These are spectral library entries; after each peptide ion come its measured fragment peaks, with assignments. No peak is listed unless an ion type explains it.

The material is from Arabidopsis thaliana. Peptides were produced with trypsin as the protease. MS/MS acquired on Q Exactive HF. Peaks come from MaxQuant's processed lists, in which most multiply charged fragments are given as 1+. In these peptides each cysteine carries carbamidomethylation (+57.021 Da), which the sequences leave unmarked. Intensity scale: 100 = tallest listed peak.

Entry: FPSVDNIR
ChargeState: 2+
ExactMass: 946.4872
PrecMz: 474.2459
peak_mz: [86.10, 800.43, 70.07, 120.08, 72.08, 175.12, 703.37, 217.13, 616.34, 517.27]
ab: [100, 72, 51, 51, 45, 26, 26, 10, 8, 7]
annotation: ["L/I immonium", "y7", "P immonium", "F immonium", "V immonium", "y1", "y6", "a2", "y5", "y4"]
Match confidence: 0.90

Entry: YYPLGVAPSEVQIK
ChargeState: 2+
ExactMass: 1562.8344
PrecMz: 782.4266
peak_mz: [1237.72, 800.45, 1027.58, 871.49, 299.14, 183.15, 268.17, 136.08, 367.24, 211.14, 438.27, 327.13, 1140.67, 970.56, 654.35, 1400.78, 424.19, 388.26, 228.13, 487.32, 541.26, 341.22]
ab: [100, 78, 68, 64, 41, 38, 29, 29, 26, 24, 23, 20, 17, 12, 8, 7, 7, 7, 6, 6, 5, 5]
annotation: ["y12", "y7", "y10", "y8", "a2", "internal-PL-CO", "internal-PLG", "Y immonium", "internal-PLGV", "internal-PL", "internal-PLGVA", "b2", "y11", "y9", "internal-PSEVQI", "y13", "b3", "y3", "internal-VQ", "y4", "internal-PSEVQ", "internal-VQI"]
Match confidence: 0.99